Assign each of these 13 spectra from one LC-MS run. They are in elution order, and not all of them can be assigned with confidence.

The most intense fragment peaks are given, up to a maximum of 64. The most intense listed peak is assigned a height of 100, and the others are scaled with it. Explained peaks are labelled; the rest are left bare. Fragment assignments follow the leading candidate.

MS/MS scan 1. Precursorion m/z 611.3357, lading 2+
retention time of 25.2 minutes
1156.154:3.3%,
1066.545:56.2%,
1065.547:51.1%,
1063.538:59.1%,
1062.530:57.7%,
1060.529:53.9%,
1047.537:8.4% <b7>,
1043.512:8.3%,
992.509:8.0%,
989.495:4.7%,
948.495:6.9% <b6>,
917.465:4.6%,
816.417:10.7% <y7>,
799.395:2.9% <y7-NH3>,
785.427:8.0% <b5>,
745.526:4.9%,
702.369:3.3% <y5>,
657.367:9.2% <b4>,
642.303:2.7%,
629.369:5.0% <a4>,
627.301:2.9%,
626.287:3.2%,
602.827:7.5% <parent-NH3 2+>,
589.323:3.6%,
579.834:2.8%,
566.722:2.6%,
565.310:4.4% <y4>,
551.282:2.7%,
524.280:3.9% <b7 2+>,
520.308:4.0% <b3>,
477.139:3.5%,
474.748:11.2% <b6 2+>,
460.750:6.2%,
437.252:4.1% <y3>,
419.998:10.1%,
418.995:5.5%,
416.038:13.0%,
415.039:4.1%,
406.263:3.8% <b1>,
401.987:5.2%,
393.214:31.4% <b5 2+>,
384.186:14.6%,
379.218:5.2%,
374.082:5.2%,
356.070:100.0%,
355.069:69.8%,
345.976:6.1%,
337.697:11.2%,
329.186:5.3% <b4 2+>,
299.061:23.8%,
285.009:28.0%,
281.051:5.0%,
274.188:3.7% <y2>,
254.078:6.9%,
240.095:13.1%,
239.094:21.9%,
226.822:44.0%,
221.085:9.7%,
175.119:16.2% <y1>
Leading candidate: (tmtpro)-TGGHQYVR
Probability: 80%
Could also be: none

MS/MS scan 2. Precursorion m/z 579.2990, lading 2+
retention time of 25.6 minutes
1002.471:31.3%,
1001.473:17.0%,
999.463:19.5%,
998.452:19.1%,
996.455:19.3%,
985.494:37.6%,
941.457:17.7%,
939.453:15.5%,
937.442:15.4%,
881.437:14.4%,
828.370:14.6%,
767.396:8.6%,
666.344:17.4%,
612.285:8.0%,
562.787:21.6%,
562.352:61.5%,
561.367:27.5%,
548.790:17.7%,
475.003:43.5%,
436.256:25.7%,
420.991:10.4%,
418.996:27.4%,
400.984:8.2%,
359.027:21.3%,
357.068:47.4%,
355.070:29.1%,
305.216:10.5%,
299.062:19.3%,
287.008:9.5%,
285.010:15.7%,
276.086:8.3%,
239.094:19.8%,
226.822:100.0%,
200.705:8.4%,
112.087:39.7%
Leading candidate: unidentified

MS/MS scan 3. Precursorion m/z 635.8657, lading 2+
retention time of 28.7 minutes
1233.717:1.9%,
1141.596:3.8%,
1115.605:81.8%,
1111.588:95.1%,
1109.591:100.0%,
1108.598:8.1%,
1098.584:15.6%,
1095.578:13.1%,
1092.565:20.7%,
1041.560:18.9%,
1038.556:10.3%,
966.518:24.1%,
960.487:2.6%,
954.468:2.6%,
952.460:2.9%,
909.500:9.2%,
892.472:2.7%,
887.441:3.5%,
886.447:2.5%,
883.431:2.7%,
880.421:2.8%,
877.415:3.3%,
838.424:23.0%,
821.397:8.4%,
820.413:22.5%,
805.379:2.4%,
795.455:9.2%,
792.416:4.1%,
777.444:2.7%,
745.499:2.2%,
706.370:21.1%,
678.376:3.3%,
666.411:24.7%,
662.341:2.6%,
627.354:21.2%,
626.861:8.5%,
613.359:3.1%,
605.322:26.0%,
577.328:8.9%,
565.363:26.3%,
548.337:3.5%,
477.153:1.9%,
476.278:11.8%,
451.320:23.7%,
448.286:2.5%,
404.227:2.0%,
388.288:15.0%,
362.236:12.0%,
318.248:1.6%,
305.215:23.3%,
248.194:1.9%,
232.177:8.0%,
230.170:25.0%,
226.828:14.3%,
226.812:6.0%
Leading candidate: unknown

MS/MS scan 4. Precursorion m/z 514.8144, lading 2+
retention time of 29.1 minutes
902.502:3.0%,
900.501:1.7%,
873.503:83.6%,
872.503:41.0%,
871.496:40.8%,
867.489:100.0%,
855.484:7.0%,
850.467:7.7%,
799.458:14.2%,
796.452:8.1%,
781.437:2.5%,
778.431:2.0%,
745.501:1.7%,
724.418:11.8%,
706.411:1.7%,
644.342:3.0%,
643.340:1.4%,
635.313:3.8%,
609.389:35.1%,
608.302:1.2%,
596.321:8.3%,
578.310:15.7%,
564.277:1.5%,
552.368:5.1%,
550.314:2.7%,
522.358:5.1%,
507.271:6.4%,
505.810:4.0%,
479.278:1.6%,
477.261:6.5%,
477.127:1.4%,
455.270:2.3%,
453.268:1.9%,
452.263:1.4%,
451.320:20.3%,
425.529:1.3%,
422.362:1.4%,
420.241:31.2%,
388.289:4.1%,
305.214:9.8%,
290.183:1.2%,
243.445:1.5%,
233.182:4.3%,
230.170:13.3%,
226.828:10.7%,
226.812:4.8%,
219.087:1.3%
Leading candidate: no peptide assigned

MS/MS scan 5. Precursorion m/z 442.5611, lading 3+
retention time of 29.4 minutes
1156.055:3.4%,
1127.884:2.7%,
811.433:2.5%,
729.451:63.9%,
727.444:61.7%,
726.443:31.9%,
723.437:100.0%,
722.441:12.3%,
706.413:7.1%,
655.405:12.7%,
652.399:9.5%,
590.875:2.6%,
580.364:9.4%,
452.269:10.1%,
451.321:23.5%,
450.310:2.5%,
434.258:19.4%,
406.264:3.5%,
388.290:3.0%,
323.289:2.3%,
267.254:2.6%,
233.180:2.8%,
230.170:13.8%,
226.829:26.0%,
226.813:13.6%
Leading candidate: unknown

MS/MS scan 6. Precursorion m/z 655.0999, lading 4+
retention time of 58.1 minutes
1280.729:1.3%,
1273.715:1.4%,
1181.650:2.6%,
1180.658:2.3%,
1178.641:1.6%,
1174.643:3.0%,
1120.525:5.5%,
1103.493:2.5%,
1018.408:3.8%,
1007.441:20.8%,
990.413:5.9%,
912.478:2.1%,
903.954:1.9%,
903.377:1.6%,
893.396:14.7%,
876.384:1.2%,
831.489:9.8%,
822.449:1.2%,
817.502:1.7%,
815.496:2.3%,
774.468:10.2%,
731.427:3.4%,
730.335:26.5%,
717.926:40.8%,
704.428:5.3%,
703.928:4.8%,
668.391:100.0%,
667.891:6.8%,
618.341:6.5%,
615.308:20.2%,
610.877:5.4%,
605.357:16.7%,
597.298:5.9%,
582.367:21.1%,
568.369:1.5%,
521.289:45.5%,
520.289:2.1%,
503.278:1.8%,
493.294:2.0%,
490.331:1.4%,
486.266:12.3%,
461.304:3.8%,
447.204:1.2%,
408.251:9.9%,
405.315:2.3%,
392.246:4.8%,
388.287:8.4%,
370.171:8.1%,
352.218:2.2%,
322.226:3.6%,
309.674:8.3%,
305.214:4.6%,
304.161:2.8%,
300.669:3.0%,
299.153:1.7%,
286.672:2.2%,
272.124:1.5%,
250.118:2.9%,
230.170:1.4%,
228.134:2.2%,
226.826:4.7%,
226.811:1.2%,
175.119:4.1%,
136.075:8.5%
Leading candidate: none found

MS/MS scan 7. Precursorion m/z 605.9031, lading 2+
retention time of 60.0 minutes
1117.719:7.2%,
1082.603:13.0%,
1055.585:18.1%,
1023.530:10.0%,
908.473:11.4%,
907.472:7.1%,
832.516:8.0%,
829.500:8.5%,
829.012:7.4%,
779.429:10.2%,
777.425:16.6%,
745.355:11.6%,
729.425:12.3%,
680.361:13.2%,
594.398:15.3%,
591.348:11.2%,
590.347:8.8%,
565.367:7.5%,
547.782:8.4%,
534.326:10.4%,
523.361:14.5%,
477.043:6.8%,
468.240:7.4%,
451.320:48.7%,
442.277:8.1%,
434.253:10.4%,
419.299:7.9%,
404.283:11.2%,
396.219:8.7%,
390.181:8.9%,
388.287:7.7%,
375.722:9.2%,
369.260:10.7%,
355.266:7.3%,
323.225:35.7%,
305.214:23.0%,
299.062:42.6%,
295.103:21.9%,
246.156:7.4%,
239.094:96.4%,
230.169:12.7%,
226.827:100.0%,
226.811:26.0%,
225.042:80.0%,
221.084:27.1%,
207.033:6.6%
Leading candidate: no peptide assigned

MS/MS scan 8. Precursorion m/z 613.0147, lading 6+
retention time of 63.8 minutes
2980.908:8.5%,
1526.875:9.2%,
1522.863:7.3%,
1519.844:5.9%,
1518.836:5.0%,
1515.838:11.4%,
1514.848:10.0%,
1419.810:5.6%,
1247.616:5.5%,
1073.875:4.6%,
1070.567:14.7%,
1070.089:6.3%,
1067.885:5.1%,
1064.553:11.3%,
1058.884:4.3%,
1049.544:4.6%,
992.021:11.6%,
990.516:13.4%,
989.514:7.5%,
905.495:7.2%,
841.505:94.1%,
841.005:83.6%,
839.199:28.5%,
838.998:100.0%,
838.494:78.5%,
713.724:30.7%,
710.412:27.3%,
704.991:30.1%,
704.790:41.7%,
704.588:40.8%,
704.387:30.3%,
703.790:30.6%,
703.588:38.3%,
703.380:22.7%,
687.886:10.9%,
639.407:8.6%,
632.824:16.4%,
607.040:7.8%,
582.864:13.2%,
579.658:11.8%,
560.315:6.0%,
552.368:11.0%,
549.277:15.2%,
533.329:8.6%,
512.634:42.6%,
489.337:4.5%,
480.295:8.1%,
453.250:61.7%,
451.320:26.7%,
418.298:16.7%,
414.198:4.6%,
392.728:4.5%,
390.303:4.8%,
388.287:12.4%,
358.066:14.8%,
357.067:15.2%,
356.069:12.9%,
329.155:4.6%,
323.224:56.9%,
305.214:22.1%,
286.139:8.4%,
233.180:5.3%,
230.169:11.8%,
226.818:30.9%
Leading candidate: no peptide assigned

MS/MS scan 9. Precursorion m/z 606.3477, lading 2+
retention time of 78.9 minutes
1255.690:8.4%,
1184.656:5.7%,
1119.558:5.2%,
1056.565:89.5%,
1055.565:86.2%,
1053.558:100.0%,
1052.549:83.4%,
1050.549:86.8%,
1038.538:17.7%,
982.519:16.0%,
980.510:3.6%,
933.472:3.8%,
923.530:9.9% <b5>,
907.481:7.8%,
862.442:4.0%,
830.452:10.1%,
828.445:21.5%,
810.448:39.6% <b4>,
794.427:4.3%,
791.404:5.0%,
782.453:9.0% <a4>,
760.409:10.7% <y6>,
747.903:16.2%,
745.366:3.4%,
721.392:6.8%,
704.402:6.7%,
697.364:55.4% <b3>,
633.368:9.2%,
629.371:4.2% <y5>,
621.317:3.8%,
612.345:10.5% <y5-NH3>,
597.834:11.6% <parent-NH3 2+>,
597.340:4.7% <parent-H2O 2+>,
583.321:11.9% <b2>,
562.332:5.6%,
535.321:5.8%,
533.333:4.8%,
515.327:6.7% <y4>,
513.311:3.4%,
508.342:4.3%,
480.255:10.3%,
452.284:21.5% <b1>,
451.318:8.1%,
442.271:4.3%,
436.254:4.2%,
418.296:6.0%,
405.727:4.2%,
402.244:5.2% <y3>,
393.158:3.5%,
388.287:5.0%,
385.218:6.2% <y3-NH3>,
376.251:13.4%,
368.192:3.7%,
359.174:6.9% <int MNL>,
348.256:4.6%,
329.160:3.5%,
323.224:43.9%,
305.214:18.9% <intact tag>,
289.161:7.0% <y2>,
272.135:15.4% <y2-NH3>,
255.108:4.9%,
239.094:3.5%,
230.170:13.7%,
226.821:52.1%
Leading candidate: (tmtpro)-FMNLLNR
Probability: 75%
Could also be: none

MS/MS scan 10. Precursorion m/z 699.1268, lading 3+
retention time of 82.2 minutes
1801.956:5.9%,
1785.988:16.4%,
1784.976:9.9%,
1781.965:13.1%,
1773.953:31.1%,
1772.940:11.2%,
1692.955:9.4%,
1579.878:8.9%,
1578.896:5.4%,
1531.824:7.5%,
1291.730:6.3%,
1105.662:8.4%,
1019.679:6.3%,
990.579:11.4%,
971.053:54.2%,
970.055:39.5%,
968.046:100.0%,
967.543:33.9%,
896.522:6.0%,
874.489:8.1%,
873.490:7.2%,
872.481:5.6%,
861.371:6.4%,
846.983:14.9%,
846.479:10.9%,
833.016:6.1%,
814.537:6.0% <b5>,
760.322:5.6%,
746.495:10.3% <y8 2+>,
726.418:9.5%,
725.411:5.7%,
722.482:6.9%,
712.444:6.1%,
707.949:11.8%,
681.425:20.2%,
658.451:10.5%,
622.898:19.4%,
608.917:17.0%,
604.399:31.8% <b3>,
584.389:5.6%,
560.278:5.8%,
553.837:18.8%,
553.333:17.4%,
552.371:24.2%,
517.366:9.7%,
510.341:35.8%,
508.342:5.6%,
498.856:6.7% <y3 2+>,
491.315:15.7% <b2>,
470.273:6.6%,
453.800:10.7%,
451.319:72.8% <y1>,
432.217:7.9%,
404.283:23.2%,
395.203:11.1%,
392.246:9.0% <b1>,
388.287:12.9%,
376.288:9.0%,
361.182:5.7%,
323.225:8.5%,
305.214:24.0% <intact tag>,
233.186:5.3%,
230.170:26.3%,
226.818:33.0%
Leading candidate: (tmtpro)-SVLPIVADIK(tmtpro)K(tmtpro)
Probability: 75%
Could also be: none
Probably co-isolated: (tmtpro)-VLSSIADK(tmtpro)LQAGER (3+), giving y3 (361.182) | y4 (432.217) | b2 (517.366) | y5 (560.278) | b7 (990.579) | y7 (1105.662) | y9 (1291.730)

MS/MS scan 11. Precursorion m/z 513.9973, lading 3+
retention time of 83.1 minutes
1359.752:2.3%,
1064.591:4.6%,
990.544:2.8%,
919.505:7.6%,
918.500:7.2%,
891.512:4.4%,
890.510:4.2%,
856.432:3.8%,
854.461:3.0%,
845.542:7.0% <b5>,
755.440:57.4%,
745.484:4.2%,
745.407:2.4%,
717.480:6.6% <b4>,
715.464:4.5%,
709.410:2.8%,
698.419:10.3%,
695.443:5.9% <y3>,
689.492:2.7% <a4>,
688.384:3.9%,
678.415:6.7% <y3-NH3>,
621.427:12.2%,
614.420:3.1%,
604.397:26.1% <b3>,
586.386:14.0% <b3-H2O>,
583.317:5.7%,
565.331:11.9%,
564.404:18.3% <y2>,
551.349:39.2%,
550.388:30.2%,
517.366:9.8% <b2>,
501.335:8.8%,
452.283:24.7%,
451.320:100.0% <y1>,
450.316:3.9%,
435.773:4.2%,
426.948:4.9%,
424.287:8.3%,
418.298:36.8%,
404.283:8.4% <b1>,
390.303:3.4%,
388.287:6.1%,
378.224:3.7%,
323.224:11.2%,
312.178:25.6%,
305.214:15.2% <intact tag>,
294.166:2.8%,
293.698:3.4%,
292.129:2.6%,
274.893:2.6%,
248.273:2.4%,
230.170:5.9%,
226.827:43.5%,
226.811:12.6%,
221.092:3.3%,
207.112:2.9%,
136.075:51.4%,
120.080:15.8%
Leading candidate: (tmtpro)-VISIQMLK(tmtpro)
Probability: 95%
Could also be: none
Calculated monoisotopic mass: 1538.9715 Da
Bonds covered: 7 of 7

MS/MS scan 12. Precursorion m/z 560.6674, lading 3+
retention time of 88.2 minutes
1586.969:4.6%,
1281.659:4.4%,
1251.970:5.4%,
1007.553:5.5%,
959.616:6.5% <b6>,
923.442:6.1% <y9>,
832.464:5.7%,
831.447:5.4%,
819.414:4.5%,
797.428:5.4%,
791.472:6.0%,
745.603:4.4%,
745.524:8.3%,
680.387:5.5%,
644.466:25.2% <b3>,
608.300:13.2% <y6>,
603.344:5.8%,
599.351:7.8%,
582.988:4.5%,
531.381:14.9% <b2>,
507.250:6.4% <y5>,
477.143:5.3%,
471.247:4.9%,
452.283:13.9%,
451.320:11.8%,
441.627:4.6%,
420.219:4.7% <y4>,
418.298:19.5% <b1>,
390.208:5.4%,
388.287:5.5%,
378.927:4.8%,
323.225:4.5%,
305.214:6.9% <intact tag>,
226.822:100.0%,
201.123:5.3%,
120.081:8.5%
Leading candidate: (tmtpro)-ILLLSDLTSASSR
Probability: 98%
Could also be: none
Calculated monoisotopic mass: 1678.9790 Da
Bonds covered: 8 of 12

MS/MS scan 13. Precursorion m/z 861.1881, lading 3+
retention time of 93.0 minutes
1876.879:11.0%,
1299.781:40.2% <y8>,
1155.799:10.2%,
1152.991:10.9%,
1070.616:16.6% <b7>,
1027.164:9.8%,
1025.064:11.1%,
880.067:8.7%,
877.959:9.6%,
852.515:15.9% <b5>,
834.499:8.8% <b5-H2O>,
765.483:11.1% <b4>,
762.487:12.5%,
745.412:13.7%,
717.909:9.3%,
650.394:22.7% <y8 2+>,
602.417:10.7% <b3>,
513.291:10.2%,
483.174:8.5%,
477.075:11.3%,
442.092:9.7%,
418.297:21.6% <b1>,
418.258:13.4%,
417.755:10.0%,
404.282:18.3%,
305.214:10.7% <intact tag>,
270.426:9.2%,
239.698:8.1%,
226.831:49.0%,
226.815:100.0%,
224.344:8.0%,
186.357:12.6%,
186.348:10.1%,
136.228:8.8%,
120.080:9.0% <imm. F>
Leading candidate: (tmtpro)-IALYSFALVPWIK(tmtpro)PAQR
Probability: 90%
Could also be: none
Calculated monoisotopic mass: 2580.5441 Da
Bonds covered: 6 of 16

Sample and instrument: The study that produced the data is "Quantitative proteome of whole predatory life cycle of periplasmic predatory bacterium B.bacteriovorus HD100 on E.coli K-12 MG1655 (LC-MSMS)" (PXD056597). The sample was prepared from Bdellovibrio bacteriovorus HD100. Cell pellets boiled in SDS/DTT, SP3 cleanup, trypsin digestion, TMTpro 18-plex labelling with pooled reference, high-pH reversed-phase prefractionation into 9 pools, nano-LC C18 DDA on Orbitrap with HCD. The protein sample was treated with trypsin for digestion. Mass spectrometer: Orbitrap Fusion Lumos.